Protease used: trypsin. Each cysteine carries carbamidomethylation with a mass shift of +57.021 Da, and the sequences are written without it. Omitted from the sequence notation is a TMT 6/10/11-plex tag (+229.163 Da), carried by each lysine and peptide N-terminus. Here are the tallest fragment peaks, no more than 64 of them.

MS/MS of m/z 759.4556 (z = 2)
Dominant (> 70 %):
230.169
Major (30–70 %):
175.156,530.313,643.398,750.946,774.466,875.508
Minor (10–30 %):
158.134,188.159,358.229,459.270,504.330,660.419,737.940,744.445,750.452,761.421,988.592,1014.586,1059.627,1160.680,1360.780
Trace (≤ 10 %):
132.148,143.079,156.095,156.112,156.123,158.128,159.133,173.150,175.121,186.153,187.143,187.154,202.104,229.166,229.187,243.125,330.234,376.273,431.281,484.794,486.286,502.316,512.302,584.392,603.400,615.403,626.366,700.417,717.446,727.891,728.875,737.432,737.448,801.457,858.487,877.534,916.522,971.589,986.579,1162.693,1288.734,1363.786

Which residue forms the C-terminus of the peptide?
Lysine, symbol K.

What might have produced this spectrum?
QTAITGGGVQK
Match probability: 0.99

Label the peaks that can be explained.
230.169	whole tag
330.234	a1
358.229	b1
376.273	y1
431.281	a2
459.270	b2
486.286	y8-NH3^2
502.316	a3
504.330	y2
512.302	b3-H2O
530.313	b3
603.400	y3
615.403	a4
626.366	b4-NH3
643.398	b4
660.419	y4
700.417	y5-NH3
717.446	y5
744.445	b5
750.452	precursor-H2O^2
750.946	precursor-NH3^2
774.466	y6
801.457	b6
858.487	b7
875.508	y7
971.589	y8-NH3
986.579	a9
988.592	y8
1014.586	b9
1059.627	y9
1160.680	y10

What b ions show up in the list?
b1, b2, b3, b4, b5, b6, b7 and b9.

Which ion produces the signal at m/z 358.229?
m/z 358.229 is identified as b1, representing the first residue (Q), charge 1+.

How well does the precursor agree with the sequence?
theoretical_mz=759.4562; error=-0.8 ppm.